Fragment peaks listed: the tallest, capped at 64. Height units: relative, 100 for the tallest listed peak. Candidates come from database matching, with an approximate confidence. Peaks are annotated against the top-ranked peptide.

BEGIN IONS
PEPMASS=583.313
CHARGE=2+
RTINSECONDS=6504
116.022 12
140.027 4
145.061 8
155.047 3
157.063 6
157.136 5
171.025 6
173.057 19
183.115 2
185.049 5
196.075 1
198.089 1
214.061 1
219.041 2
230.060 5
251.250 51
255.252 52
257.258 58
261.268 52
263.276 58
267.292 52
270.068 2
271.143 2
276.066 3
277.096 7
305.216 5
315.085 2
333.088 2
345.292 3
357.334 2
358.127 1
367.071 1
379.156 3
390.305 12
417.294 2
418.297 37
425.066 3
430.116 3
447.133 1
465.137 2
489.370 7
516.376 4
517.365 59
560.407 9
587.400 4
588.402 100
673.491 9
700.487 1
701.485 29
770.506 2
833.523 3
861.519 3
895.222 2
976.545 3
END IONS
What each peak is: 465.137 -> y4 | 418.297 -> b1 | 517.365 -> b2 | 588.402 -> b3 | 701.485 -> b4 | 861.519 -> b5 | 976.545 -> b6 | 173.057 -> y2-NH3 | 390.305 -> a1 | 489.370 -> a2 | 560.407 -> a3 | 673.491 -> a4 | 833.523 -> a5 | 333.088 -> internal C(+57.02)DG | 305.216 -> cleaved tag
Possible peptides:
  (+304.21)-LVALC(+57.02)DGN [98%]
PTMs: a TMTpro tag on the N-terminus and carbamidomethylation on C5
Elemental formula: C43[13C]7H85N11[15N]2O16S
Calculated monoisotopic mass: 1164.6133 Da
Share of listed intensity explained: 40%
Cleavages seen: 6 of 7
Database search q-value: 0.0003
From protein: Annexin (Anxa1, G3I5L3)
Specificity: one end was not made by the enzyme
Order taken from the database: G7-N8

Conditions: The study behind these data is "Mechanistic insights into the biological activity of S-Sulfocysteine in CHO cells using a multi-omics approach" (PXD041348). The sample material stems from Cricetulus griseus. The sample: run type: fraction series; strain: CHO-K1 GS; material: cells; extract: tryptic peptides, high pH reversed-phase fraction; fraction: fraction 2. Digestion protease: trypsin. Mass spectrometer: timsTOF Pro.